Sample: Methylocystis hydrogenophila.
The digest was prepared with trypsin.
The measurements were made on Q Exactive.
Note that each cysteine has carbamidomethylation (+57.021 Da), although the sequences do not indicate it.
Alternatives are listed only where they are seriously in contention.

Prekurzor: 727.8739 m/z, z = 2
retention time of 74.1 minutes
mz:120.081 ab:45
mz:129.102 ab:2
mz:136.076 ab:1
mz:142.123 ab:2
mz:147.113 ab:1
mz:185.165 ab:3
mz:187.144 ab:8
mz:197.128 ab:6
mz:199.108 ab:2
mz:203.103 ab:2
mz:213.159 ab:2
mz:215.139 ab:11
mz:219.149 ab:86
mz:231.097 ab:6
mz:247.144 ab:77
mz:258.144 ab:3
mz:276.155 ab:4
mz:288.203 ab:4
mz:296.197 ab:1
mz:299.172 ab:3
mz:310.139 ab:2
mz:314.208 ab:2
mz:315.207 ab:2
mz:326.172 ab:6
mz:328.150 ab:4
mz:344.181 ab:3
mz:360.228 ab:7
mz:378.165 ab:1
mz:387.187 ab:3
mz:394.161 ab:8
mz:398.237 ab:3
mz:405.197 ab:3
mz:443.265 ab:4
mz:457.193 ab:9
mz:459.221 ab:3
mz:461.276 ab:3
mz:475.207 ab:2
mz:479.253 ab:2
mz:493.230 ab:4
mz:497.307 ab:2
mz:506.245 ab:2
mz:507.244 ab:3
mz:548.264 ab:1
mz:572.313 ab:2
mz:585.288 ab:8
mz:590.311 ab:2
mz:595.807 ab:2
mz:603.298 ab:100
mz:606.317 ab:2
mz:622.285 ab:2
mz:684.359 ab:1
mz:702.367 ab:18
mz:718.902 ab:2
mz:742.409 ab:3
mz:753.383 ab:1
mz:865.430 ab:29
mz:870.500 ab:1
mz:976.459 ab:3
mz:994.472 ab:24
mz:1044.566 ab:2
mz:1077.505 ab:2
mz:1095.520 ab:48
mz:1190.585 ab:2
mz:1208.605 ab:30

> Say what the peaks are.
147.113 (y1 +K) | 276.155 (y2 +E) | 405.197 (y3 +E) | 506.245 (y4 +T) | 603.298 (y5 +P) | 702.367 (y6 +V) | 865.430 (y7 +Y) | 994.472 (y8 +E) | 1095.520 (y9 +T) | 548.264 (y9 2+) | 1208.605 (y10 +I) | 247.144 (b2 +FV) | 360.228 (b3 +I) | 461.276 (b4 +T) | 753.383 (b6 +EY) | 129.102 (y1-H2O) | 258.144 (y2-H2O) | 387.187 (y3-H2O) | 585.288 (y5-H2O) | 684.359 (y6-H2O) | 976.459 (y8-H2O) | 1077.505 (y9-H2O) | 1190.585 (y10-H2O) | 595.807 (y10-H2O 2+) | 443.265 (b4-H2O) | 572.313 (b5-H2O) | 219.149 (a2) | 185.165 (VI-CO internal) | 187.144 (IT-CO internal) | 197.128 (VP internal) | 199.108 (PT internal) | 203.103 (TE-CO internal) | 213.159 (VI internal) | 215.139 (IT internal) | 231.097 (TE internal) | 296.197 (VIT-H2O internal) | 310.139 (PTE-H2O internal) | 314.208 (VIT internal) | 326.172 (ITE-H2O internal) | 328.150 (PTE internal) | 344.181 (ITE internal) | 394.161 (TEY internal) | 457.193 (PTEE internal) | 493.230 (TEYV internal) | 507.244 (ITEY internal) | 120.081 (imm. F) | 136.076 (imm. Y)

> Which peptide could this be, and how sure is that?
1) FVITEYVPTEEK (confident)

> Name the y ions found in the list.
y1, y2, y3, y4, y5, y6, y7, y8, y9 and y10.

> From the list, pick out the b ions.
b2, b3, b4 and b6.